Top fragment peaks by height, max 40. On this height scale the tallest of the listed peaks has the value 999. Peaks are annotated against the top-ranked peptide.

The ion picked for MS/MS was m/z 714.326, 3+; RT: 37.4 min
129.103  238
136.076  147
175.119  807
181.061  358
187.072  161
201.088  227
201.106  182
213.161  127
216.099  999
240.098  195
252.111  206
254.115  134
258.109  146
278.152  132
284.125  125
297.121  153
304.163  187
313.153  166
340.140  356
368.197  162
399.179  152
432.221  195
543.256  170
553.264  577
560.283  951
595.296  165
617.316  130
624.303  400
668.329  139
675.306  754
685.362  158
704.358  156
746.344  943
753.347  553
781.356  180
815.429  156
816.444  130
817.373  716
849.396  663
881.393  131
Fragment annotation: 175.12 y1 +R, 304.16 y2 +E, 432.22 y3 +Q, 560.28 y4 +Q, 675.31 y5 +D, 746.34 y6 +A, 817.37 y7 +A, 849.40 y16++, 216.10 b2 +SQ, 313.15 b3 +P, 543.26 y4-NH3, 187.07 internal GE, 201.09 internal EA, 240.10 internal EQ-H2O, 258.11 internal EQ, 553.26 internal PPTAGE, 595.30 internal PMPPTA
ID: SQPMPPTAGEAEQAADQQER 0.99
Modifications: none
Monoisotopic mass: 2139.9491 Da
Intensity explained: 64%
Protein match: Hsp70-binding protein 1 (HSPBP1, Q9NZL4)
Position in protein: 101-120
Organism: Homo sapiens
Residues whose order the peaks leave open: S1-Q2, P5-Q13

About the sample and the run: This sample is of Homo sapiens origin. These are HCD spectra.